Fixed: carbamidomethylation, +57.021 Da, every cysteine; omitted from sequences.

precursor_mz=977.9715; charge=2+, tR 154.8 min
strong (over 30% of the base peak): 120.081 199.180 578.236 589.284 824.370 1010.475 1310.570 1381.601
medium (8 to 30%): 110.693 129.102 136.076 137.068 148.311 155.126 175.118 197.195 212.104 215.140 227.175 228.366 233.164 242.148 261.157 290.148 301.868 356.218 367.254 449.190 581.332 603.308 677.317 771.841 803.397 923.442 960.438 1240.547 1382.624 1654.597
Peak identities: y6 (824.370); y11 (1310.570); y4 (578.236); y12 (1381.601); a2 (199.180); F immonium (120.081); y8 (1010.475); y3 (449.190); b2 (227.175); b3 (356.218); y1 (175.118); y7 (923.442); int(AFA) (290.148)
Leading candidate: ILEAFAANDSVFVENCR
Match confidence: secure, 99%
Elemental formula: C85H131N23O28S
Monoisotopic mass: 1953.9255 Da
Precursor error: +1.5 ppm
Share of listed intensity explained: 54%
Bond coverage: 10 of 16
Precursor neutral mass: 1953.928 Da

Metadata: The sample comes from Homo sapiens. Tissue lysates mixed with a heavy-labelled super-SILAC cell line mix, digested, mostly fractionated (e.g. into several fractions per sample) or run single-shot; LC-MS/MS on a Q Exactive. Digestion: trypsin. Precursor fragmentation: HCD.